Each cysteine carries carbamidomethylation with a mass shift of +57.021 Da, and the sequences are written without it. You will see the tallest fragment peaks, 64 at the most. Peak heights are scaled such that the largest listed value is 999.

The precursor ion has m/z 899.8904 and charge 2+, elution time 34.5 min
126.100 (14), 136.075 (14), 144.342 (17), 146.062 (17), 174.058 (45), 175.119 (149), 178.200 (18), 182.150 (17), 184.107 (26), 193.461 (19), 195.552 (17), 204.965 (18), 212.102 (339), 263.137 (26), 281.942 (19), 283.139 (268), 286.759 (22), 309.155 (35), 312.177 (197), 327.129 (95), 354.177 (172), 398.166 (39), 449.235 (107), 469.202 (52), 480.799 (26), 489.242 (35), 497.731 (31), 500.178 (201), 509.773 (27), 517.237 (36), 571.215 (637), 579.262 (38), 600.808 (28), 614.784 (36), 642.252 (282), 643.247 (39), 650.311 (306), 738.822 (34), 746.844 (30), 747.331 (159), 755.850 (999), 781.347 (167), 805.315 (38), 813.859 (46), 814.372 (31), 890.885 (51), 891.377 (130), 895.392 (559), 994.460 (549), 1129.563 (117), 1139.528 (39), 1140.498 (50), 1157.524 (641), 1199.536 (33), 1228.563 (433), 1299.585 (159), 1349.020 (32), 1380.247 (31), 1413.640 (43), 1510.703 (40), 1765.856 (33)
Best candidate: [Acetyl]-MDPNAAYVNMSNHHR
Estimated confidence: near certain
Next best: none in contention
PTMs: acetylation on the N-terminus | Elemental formula: C74H111N25O24S2 | Theoretical neutral mass: 1797.7675 Da | Error: -0.7 ppm | Protein match: Corticosteroid-binding globulin (SERPINA6, P08185) | Protein positions: 23-37 | Protein's organism: Homo sapiens | Measured neutral mass: 1797.766 Da
Fragment matches: y1 at 175.119 | y2 at 312.177 | y3 at 449.235 | y5 at 650.311 | y6 at 781.347 | y7 at 895.392 | y8 at 994.460 | y8^2+ at 497.731 | y9 at 1157.524 | y9^2+ at 579.262 | y10 at 1228.563 | y10^2+ at 614.784 | y11 at 1299.585 | y12 at 1413.640 | y13 at 1510.703 | y13^2+ at 755.850 | b1 at 174.058 | b4 at 500.178 | b5 at 571.215 | b6 at 642.252 | b7 at 805.315 | y9-NH3 at 1140.498 | y13-H2O^2+ at 746.844 | y13-NH3^2+ at 747.331 | a1 at 146.062 | precursor-H2O^2+ at 890.885 | precursor-NH3^2+ at 891.377 | internal-PN-CO at 184.107 | internal-PN at 212.102 | internal-YV at 263.137 | internal-PNA at 283.139 | internal-DPN at 327.129 | internal-PNAA at 354.177 | internal-DPNA at 398.166 | internal-PNAAY at 517.237 | immonium Y at 136.075

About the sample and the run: organism=Homo sapiens. Note that fragmentation was by HCD.